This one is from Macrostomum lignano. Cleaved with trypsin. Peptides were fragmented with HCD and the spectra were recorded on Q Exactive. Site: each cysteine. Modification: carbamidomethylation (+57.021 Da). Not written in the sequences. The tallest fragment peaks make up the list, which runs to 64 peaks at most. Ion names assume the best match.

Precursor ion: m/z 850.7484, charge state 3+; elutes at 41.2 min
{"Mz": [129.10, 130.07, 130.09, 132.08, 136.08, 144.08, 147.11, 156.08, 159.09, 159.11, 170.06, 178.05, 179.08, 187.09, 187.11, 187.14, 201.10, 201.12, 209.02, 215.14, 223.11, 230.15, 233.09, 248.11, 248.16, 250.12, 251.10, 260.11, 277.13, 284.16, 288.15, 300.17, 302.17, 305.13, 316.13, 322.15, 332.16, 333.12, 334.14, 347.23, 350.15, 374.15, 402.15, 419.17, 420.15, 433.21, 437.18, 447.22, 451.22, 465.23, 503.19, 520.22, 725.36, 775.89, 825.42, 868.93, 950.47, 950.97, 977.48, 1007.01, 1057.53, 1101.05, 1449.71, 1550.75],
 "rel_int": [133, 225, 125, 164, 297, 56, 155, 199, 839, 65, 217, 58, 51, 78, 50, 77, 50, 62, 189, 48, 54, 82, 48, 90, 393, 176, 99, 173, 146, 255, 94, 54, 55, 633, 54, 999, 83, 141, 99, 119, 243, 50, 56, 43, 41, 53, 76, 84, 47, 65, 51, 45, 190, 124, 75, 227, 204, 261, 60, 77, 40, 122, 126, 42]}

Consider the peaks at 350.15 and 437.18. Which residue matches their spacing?
It works out to 87.03, which fits serine (S) (residue mass 87.03).

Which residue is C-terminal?
Lysine, written K.

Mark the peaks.
129.10 → y1-H2O
130.09 → y1-NH3
136.08 → Y immonium
147.11 → y1
159.09 → W immonium
159.11 → int(SV-CO)
187.11 → int(SV)
187.14 → int(TL-CO)
201.12 → int(VT)
215.14 → int(TL)
223.11 → int(YS-CO)
230.15 → y2-H2O
233.09 → int(YS-H2O)
248.16 → y2
251.10 → int(YS)
284.16 → int(STL-H2O)
288.15 → int(SVT)
302.17 → int(STL)
322.15 → a2
347.23 → y3
350.15 → b2
419.17 → b3-H2O
437.18 → b3
451.22 → int(YSVT)
465.23 → int(YSTL)
520.22 → b4-H2O
725.36 → y12++
775.89 → y13++
825.42 → y14++
868.93 → y15++
950.47 → y16++
950.97 → y16++ 13C
977.48 → y8
1007.01 → y17++
1057.53 → y18++
1101.05 → y19++
1449.71 → y12
1550.75 → y13

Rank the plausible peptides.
{"WYSTLYSVTPIFDRNACEVTK": "99%"}